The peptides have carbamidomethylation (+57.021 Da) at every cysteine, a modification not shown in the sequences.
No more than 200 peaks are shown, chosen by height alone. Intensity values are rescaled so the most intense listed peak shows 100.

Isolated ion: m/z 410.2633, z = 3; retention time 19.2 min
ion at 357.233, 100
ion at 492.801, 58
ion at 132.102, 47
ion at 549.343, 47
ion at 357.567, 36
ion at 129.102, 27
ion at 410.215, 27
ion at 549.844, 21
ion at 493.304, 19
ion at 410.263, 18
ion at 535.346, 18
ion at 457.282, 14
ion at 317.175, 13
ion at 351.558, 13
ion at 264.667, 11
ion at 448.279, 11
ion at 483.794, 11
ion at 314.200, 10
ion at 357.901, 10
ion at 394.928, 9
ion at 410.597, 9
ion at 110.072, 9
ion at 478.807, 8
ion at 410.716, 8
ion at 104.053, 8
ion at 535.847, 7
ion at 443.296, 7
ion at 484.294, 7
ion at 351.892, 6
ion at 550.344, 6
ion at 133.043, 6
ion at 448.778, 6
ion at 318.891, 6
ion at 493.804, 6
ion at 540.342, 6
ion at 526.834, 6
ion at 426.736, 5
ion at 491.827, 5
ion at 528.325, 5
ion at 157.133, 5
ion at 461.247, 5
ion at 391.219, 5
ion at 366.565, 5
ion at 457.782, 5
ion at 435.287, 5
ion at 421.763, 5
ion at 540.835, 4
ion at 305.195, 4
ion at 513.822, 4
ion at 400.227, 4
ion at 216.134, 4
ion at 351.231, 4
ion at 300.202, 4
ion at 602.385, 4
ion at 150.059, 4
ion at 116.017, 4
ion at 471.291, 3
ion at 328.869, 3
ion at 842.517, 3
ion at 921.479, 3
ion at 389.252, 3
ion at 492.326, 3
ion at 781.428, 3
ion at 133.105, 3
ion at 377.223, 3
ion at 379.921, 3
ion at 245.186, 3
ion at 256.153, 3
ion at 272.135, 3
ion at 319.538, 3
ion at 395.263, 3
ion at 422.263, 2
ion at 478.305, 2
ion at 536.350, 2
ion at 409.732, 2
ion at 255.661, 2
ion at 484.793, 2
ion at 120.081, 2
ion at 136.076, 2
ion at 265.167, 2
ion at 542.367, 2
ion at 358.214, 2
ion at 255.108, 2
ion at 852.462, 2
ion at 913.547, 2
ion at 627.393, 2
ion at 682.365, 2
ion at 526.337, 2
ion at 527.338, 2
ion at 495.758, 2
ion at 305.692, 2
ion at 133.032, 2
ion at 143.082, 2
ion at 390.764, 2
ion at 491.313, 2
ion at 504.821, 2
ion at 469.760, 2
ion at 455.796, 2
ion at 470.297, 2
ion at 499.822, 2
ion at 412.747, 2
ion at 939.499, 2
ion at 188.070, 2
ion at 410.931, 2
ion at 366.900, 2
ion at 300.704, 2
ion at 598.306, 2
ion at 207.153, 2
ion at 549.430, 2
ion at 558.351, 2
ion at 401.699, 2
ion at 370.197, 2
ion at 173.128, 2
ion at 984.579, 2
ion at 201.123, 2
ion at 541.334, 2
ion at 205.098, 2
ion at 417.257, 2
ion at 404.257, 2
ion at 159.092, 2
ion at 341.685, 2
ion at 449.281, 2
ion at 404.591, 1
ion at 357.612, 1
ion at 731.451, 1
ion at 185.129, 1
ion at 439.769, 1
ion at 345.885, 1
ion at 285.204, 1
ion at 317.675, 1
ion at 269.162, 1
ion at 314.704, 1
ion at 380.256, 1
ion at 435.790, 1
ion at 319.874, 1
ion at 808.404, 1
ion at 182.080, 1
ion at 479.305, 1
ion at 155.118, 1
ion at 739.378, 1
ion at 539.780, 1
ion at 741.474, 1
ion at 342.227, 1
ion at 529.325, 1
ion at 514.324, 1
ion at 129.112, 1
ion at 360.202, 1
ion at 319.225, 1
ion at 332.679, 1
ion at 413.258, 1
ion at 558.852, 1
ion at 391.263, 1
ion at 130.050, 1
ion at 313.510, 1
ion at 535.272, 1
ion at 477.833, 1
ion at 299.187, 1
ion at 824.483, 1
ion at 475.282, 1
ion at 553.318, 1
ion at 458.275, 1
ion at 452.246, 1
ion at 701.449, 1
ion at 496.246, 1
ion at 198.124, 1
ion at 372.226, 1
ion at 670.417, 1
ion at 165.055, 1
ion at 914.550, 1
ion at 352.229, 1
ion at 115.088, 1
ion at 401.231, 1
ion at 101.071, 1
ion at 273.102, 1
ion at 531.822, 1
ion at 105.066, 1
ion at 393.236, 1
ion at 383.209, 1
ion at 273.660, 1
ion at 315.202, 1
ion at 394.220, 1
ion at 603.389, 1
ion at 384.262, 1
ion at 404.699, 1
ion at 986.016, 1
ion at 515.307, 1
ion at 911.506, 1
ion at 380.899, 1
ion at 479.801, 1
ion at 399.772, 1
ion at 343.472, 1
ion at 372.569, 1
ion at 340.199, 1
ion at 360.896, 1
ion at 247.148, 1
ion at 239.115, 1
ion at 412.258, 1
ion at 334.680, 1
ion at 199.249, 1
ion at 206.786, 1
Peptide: DRKKVSKAAIL
ID confidence: near certain, 99%
Mods: none
Calculated mass: 1227.7663 Da
Intensity explained: 43%
Backbone bonds with an ion: 8 of 10
Order not shown by the fragments: D1-R2, S6-K7
Peak identities:
* 115.088 = int. AA-CO
* 129.112 = Imm-R
* 132.102 = y1
* 133.105 = y1 iso1
* 143.082 = int. AA
* 157.133 = int. AI-CO
* 185.129 = int. AI
* 198.124 = int. SK-H2O
* 216.134 = int. SK
* 245.186 = y2
* 255.108 = b2-NH3
* 255.661 = b4-H2O++
* 256.153 = b4-NH3++
* 264.667 = b4++
* 265.167 = b4++ iso1
* 272.135 = b2
* 285.204 = int. RK
* 305.195 = b5-H2O++
* 314.200 = b5++
* 314.704 = b5++ iso1
* 315.202 = int. KVS
* 342.227 = y7-H2O++
* 351.231 = y7++
* 384.262 = int. KAAI
* 400.227 = b3
* 401.231 = b3 iso1
* 404.257 = precursor-H2O+++
* 404.591 = precursor-H2O+++ iso1
* 410.263 = precursor+++
* 410.597 = precursor+++ iso1
* 410.931 = precursor+++ iso2
* 421.763 = b7++
* 422.263 = b7++ iso1
* 443.296 = int. KKVS
* 448.279 = b8-H2O++
* 448.778 = b8-H2O++ iso1
* 449.281 = b8-H2O++ iso2
* 457.282 = b8++
* 457.782 = b8++ iso1
* 483.794 = b9-H2O++
* 484.294 = b9-H2O++ iso1
* 484.793 = b9-H2O++ iso2
* 492.801 = b9++
* 493.304 = b9++ iso1
* 493.804 = b9++ iso2
* 528.325 = b4
* 529.325 = b4 iso1
* 540.342 = b10-H2O++
* 540.835 = b10-NH3++
* 541.334 = b10-NH3++ iso1
* 549.343 = b10++
* 549.844 = b10++ iso1
* 550.344 = b10++ iso2
* 602.385 = y6
* 603.389 = y6 iso1
* 627.393 = b5
* 701.449 = y7
* 842.517 = b7

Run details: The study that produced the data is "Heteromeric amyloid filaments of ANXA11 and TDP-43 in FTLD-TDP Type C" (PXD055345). The sample originates from Homo sapiens. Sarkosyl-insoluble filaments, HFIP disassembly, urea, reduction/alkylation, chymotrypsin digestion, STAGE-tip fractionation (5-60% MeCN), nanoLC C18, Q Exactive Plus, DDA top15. The sample: material: prefrontal cortex, sarkosyl-insoluble filament extract; clinical group: FTLD-TDP type C; extract: sarkosyl-insoluble, chymotrypsin digest; fraction: 4. Protease used: chymotrypsin. Measured on Q Exactive Plus (HCD).